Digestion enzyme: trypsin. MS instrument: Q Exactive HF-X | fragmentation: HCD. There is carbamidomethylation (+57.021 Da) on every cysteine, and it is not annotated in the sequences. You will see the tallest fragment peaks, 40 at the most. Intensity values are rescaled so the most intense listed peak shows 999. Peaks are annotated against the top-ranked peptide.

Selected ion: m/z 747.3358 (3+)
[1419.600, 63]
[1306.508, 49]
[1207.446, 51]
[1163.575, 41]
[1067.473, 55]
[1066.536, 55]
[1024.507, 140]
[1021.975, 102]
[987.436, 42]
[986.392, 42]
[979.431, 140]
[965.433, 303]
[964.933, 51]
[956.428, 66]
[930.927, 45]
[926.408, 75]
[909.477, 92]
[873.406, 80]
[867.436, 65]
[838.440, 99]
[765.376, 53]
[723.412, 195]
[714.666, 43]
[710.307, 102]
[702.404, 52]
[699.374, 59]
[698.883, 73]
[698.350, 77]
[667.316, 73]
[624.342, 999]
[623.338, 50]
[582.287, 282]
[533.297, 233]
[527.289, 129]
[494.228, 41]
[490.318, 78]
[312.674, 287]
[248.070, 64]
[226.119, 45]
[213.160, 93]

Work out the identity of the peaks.
527.289 is y5; 624.342 is y6 +P; 312.674 is y6++; 723.412 is y7 +V; 838.440 is y8 +D; 909.477 is y9 +A; 1024.507 is y10 +D; 765.376 is y14++; 873.406 is y16++ +SE; 930.927 is y17++ +D; 213.160 is b2 +VL; 965.433 is y18-H3PO4++; 1021.975 is y19-H3PO4++; 986.392 is b9-H3PO4; 1419.600 is b13-H3PO4; 710.307 is b13-H3PO4++; 714.666 is p-H3PO4+++

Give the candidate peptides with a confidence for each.
VLS[Phospho]DSEDEEK[Label:2H(4)]DADVPGTSTR[Label:13C(6)]
Match probability: 95%